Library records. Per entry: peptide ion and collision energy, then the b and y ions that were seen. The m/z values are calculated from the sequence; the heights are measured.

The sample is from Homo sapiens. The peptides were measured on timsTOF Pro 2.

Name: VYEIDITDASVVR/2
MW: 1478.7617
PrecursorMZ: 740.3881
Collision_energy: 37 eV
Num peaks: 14
263.139 37 b(2)
392.182 100 b(3)
460.288 22 y(4)
505.266 36 b(4)
531.325 47 y(5)
620.293 47 b(5)
646.352 44 y(6)
747.400 55 y(7)
834.424 27 b(7)
860.484 19 y(8)
975.511 36 y(9)
1088.595 40 y(10)
1107.521 20 b(10)
1217.637 34 y(11)

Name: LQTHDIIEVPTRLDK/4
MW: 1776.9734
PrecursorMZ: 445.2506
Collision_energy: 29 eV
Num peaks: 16
298.145 38 b(5)^2+
343.198 21 b(3)
354.687 23 b(6)^2+
365.216 31 y(6)^2+
375.224 27 y(3)
414.751 8 y(7)^2+
480.257 19 b(4)
531.325 14 y(4)
595.283 11 b(5)
632.373 21 y(5)
708.367 43 b(6)
729.425 100 y(6)
821.452 4 b(7)
828.494 12 y(7)
957.536 16 y(8)
1070.620 23 y(9)

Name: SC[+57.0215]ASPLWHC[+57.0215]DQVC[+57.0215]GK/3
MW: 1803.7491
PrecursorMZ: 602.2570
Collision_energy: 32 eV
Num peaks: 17
204.134 50 y(2)
248.070 46 b(2)
319.107 52 b(3)
364.165 59 y(3)
463.233 51 y(4)
503.192 28 b(5)
591.292 100 y(5)
595.247 49 y(9)^2+
700.316 92 y(11)^2+
706.319 48 y(6)
743.832 67 y(12)^2+
779.350 83 y(13)^2+
866.349 81 y(7)
939.414 46 b(8)
1003.408 74 y(8)
1189.488 37 y(9)
1302.572 45 y(10)

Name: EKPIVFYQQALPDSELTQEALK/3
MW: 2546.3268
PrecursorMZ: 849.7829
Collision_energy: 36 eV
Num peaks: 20
468.282 79 b(4)
567.303 70 b(9)^2+
567.350 60 b(5)
602.822 100 b(10)^2+
615.814 83 y(11)^2+
659.364 89 b(11)^2+
672.356 66 y(12)^2+
689.383 79 y(6)
714.419 69 b(6)
802.467 77 y(7)
877.482 60 b(7)
931.509 48 y(8)
990.999 52 y(17)^2+
1018.542 33 y(9)
1133.568 20 y(10)
1204.636 40 b(10)
1230.621 84 y(11)
1317.720 12 b(11)
1343.705 35 y(12)
1414.773 24 b(12)

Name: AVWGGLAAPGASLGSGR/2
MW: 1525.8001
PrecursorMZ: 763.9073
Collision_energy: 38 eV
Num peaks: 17
357.192 66 b(3)
414.214 48 b(4)
471.235 57 b(5)
489.278 53 y(5)
576.310 87 y(6)
584.319 46 b(6)
647.347 42 y(7)
655.356 61 b(7)
704.369 30 y(8)
726.393 66 b(8)
801.421 100 y(9)
872.458 75 y(10)
943.496 69 y(11)
1038.537 48 b(12)
1056.580 61 y(12)
1113.601 59 y(13)
1356.702 40 y(15)

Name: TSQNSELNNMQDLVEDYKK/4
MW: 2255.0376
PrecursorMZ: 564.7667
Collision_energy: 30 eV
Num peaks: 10
431.188 67 b(4)
569.293 100 y(9)^2+
647.263 61 b(6)
682.341 60 y(5)
748.856 63 y(12)^2+
781.409 51 y(6)
805.398 79 y(13)^2+
874.390 17 b(8)
894.493 75 y(7)
1034.486 40 y(17)^2+

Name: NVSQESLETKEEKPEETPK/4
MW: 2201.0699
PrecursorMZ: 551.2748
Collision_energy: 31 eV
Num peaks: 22
244.166 25 y(2)
301.151 58 b(3)
350.679 96 y(6)^2+
474.256 40 y(4)
558.252 59 b(5)
603.298 33 y(5)
607.817 63 y(10)^2+
623.302 63 b(11)^2+
658.341 100 y(11)^2+
700.351 34 y(6)
722.862 56 y(12)^2+
758.368 16 b(7)
779.404 47 y(13)^2+
800.397 39 b(14)^2+
822.920 46 y(14)^2+
828.446 44 y(7)
887.411 30 b(8)
887.441 26 y(15)^2+
957.489 43 y(8)
994.987 45 y(17)^2+
1086.531 32 y(9)
1315.674 19 y(11)